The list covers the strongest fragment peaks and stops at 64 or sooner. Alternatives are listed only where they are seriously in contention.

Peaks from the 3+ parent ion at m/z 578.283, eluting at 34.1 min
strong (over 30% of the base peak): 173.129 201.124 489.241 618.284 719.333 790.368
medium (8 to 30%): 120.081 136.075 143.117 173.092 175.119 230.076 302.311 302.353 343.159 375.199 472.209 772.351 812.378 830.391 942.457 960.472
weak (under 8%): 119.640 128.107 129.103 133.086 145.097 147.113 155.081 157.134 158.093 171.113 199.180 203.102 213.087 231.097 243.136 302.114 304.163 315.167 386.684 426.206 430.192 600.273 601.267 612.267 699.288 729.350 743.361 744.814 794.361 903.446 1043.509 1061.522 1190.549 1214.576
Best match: SLNDLETGIATENAER
Probability correct: 0.50
Other candidates: SLNDLETGLATENAER - 0.50
Mass alone cannot separate the I and L versions.
Neutral mass: 1731.827 Da
Matched peaks under the best match: 175.119 [y1] | 304.163 [y2] | 375.199 [y3] | 489.241 [y4] | 618.284 [y5] | 719.333 [y6] | 790.368 [y7] | 903.446 [y8] | 960.472 [y9] | 1061.522 [y10] | 201.124 [b2] | 315.167 [b3] | 430.192 [b4] | 830.391 [b8] | 158.093 [y1-NH3] | 472.209 [y4-NH3] | 600.273 [y5-H2O] | 772.351 [y7-H2O] | 386.684 [y7-H2O^2] | 942.457 [y9-H2O] | 1043.509 [y10-H2O] | 812.378 [b8-H2O] | 173.129 [a2] | 143.117 [internal-GI-CO] | 145.097 [internal-AT-CO] | 155.081 [internal-AT-H2O] | 171.113 [internal-GI] | 173.092 [internal-AT] | 203.102 [internal-ET-CO] | 213.087 [internal-ET-H2O] | 230.076 [internal-ND] | 231.097 [internal-ET] | 243.136 [internal-LE] | 343.159 [internal-LND]

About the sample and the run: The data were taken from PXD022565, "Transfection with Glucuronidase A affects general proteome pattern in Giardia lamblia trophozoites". The sample was prepared from Giardia duodenalis assemblage B. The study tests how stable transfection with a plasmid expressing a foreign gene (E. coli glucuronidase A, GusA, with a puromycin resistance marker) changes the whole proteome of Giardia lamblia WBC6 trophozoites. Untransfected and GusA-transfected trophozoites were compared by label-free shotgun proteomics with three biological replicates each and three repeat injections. Experimental condition: strain: WBC6; material: trophozoites; genotype: wild type (untransfected); medium: modified TYI-S-33. Digestion of the proteins employed trypsin. The measurements used Q Exactive HF as the mass spectrometer and HCD for fragmentation.